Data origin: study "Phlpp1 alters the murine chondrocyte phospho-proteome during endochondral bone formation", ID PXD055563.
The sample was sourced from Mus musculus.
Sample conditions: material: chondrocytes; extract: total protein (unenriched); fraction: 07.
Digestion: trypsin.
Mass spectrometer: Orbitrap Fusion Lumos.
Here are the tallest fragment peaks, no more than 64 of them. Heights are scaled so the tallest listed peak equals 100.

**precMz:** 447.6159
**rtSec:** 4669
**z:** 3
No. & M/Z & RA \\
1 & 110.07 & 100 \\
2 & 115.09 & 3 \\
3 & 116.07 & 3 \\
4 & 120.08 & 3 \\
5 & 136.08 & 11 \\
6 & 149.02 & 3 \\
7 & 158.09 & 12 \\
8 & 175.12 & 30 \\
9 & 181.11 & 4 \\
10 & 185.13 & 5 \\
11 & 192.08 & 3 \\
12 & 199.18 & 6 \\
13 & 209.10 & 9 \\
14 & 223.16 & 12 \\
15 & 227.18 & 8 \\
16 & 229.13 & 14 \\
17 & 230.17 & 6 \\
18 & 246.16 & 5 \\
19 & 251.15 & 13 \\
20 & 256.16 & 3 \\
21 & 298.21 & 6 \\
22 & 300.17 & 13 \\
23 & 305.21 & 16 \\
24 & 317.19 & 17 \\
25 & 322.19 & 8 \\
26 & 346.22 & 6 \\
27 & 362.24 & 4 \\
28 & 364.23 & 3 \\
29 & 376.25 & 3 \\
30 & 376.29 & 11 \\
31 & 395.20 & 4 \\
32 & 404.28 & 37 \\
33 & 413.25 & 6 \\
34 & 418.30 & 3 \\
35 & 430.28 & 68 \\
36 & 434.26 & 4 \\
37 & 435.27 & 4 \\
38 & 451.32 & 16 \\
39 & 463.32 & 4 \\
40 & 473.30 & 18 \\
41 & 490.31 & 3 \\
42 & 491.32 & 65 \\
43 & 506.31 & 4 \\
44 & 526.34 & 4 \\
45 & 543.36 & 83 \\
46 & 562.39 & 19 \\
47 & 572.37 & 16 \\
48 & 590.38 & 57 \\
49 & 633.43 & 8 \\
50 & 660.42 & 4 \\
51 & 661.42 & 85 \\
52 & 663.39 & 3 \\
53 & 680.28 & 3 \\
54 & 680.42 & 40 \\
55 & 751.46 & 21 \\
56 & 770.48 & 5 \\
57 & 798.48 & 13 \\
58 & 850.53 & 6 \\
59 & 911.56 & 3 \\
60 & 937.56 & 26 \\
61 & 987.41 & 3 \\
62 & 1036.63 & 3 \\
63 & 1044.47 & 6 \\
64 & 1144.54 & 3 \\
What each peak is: 175.12 [y1 +R], 246.16 [y2 +A], 317.19 [y3 +A], 430.28 [y4 +L], 543.36 [y5 +L], 680.42 [y6 +H], 751.46 [y7 +A], 850.53 [y8 +V], 937.56 [y9 +S], 404.28 [b1 +(+304.21)-V], 491.32 [b2 +S], 590.38 [b3 +V], 661.42 [b4 +A], 798.48 [b5 +H], 911.56 [b6 +L], 158.09 [y1-NH3], 229.13 [y2-NH3], 300.17 [y3-NH3], 413.25 [y4-NH3], 526.34 [y5-NH3], 663.39 [y6-NH3], 473.30 [b2-H2O], 572.37 [b3-H2O], 376.29 [a1], 463.32 [a2], 562.39 [a3], 633.43 [a4], 770.48 [a5], 181.11 [internal-AH-CO], 185.13 [internal-LA], 199.18 [internal-LL-CO], 209.10 [internal-AH], 223.16 [internal-HL-CO], 227.18 [internal-LL], 251.15 [internal-HL], 256.16 [internal-LAA], 298.21 [internal-LLA], 322.19 [internal-AHL], 364.23 [internal-HLL], 395.20 [internal-SVAH], 435.27 [internal-AHLL], 110.07 [immonium H], 305.21 [tag ion]
Sequence: (+304.21)-VSVAHLLAAR
Confidence: 0.99
Other contenders: none found
Mods: a TMTpro tag on the N-terminus; Elemental formula: C54[13C]7H106N16[15N]2O15; Theoretical neutral mass: 1339.8261 Da; Precursor mass error: -0.1 ppm; Explained intensity: 90%; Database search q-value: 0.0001; Source protein: Protein FAM98A (Fam98a, Q3TJZ6); Protein positions: 263-272; Observed mass: 1339.826 Da